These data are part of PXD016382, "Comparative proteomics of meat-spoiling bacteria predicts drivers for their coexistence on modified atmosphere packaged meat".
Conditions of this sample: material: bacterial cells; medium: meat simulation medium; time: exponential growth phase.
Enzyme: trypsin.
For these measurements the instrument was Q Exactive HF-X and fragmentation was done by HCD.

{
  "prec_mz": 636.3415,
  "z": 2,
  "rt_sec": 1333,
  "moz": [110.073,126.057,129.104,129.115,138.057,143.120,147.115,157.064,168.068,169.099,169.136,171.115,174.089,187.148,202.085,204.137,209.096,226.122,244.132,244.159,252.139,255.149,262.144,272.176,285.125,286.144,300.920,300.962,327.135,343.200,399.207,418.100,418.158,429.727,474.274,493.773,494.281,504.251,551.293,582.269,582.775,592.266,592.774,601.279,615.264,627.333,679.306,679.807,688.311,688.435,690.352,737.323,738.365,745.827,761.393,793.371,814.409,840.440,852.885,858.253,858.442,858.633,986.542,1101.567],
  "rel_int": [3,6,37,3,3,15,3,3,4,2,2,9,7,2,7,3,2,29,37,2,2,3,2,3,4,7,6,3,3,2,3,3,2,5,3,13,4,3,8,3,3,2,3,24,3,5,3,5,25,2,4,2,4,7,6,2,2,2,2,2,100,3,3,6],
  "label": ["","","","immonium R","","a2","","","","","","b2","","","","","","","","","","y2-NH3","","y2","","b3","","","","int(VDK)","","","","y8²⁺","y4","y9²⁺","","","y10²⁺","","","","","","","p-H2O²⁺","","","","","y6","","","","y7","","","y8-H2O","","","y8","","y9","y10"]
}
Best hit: AVDKPASETTPR (prob. 0.99)
Modified residues: none
Matched intensity: 41%
Cleavages seen: 7 of 11
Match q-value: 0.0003
Order taken from the database: A1-V2, S7-E8, P11-R12